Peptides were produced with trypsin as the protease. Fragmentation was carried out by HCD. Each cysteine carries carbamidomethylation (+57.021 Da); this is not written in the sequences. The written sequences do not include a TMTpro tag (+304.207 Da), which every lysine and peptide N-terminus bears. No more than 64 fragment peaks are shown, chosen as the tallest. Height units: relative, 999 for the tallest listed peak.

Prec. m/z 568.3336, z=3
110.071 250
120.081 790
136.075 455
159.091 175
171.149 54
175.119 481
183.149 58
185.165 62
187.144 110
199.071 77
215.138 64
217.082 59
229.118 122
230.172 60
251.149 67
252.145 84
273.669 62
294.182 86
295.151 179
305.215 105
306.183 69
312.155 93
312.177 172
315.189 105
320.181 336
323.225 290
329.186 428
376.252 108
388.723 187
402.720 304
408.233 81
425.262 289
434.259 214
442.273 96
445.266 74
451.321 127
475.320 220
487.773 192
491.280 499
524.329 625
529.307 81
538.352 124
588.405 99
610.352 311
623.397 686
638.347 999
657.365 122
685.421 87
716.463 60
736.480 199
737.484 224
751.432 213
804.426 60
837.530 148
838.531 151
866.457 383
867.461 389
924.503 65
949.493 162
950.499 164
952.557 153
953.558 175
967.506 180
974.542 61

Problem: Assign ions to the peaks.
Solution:
- 638.347: b3+
- 120.081: immonium F
- 623.397: y5+
- 524.329: y4+
- 491.280: b2+
- 175.119: y1+
- 867.461: b5+ 13C
- 866.457: b5+
- 610.352: a3+
- 425.262: y3+
- 110.071: immonium H
- 434.259: b1+
- 751.432: b4+
- 736.480: y6+
- 967.506: b6+
- 295.151: y2-NH3+
- 953.558: y8+ 13C
- 312.177: y2+
- 950.499: b6-H2O+ 13C
- 949.493: b6-H2O+
- 952.557: y8+
- 838.531: y7+ 13C
- 837.530: y7+
- 229.118: LD internal
- 187.144: TL-CO internal
- 305.215: tag ion
- 408.233: y3-NH3+
- 199.071: DT-H2O internal
- 251.149: LH internal
- 215.138: TL internal
- 217.082: DT internal

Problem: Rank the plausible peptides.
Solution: EGFLDTLVVLHR
ID confidence: near certain, 99%